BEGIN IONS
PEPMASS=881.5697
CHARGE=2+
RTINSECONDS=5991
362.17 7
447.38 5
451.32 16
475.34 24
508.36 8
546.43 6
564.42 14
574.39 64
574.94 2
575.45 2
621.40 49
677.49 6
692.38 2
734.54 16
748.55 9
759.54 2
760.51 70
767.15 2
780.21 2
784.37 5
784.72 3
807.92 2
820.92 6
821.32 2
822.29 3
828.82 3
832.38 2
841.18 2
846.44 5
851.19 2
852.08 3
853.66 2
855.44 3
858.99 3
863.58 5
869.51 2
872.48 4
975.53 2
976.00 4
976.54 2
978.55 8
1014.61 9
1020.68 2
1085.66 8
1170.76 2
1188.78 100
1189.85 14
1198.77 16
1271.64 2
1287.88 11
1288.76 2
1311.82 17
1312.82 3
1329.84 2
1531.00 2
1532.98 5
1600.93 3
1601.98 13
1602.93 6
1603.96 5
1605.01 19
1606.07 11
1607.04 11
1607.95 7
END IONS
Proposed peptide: (+304.21)-GLVPLTEALLK(+304.21) - 99%
PTMs: a TMTpro tag on the N-terminus and a TMTpro tag on K11
Elemental formula: C70[13C]14H146N14[15N]4O21
Error: -0.7 ppm
Protein's organism: Streptomyces formicae
What each peak is:
y1 451.32
y2 564.42
y3 677.49
y4 748.55
y6 978.55
y8 1188.78
y9 1287.88
b1 362.17
b2 475.34
b3 574.39
b7 1014.61
b8 1085.66
b9 1198.77
b10 1311.82
a2 447.38
precursor-H2O++ 872.48
y8 isotope 1189.85
y9 isotope 1288.76
b10 isotope 1312.82

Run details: Taxon: Streptomyces formicae. Sample conditions: material: whole-cell biomass; medium: SFM agar; time: 5 days growth. Proteolysis: trypsin. The fragmentation method was CID, and the measurements were made on Orbitrap Eclipse. Fragments were measured at unit resolution, so match them within 0.5 m/z.